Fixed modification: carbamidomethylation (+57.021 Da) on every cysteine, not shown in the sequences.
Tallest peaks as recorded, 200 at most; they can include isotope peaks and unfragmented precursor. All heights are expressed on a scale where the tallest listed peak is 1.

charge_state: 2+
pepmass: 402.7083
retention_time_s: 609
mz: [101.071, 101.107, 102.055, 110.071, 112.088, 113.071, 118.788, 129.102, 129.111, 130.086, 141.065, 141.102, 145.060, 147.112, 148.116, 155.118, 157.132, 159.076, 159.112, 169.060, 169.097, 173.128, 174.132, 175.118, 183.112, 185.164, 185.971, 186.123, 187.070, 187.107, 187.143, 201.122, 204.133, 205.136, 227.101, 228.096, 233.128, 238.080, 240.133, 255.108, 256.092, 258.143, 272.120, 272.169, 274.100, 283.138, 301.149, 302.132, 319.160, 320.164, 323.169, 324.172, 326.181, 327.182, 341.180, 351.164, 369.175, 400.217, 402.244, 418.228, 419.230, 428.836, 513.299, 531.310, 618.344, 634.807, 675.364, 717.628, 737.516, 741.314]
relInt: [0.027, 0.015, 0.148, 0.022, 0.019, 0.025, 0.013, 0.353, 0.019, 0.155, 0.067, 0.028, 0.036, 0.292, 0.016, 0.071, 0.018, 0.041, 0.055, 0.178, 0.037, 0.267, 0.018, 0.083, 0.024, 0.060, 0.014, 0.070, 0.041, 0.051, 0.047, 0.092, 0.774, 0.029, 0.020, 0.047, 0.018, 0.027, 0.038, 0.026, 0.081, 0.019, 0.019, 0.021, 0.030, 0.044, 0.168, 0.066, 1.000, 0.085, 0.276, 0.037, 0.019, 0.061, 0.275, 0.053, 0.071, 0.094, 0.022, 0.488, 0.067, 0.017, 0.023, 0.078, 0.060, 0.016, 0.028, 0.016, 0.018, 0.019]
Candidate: EGSLVN[Deamidated]GK
Confidence in the match: 99%
Mods: deamidation on N6
Chemical formula: C33H57N9O14
Monoisotopic mass: 803.4025 Da
Mass error: -0.6 ppm
Bonds covered: 7 of 7
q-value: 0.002
Protein: Fanconi anemia group I protein (FANCI, Q9NVI1)
Measured neutral mass: 803.402 Da
Labelled peaks: 101.107 imm K, 102.055 a1, 129.102 y1-H2O, 130.086 y1-NH3, 145.060 int GS, 147.112 y1, 148.116 y1 13C, 159.076 a2, 169.060 b2-H2O, 173.128 int SL-CO, 174.132 int SL-CO 13C, 183.112 int SL-H2O, 186.123 y2-H2O, 187.070 b2, 187.107 y2-NH3, 201.122 int SL, 204.133 y2, 205.136 y2 13C, 240.133 int GSL-H2O, 256.092 b3-H2O, 258.143 int GSL, 272.120 int VN[Deamidated]G, 274.100 b3, 301.149 y3-H2O, 302.132 y3-NH3, 319.160 y3, 320.164 y3 13C, 369.175 b4-H2O, 400.217 y4-H2O, 418.228 y4, 419.230 y4 13C, 531.310 y5, 618.344 y6, 675.364 y7

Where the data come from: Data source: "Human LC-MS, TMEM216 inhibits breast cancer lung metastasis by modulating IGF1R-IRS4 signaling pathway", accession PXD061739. Derived from Homo sapiens. Experimental condition: strain: 293FT; material: cells; genotype: Flag-TMEM216 expression; treatment: Flag pull-down, bait TMEM216; extract: anti-Flag affinity eluate, SDS-PAGE gel band. Enzymatic digestion was performed using trypsin. Peptides were fragmented with HCD and the spectra were recorded on Q Exactive.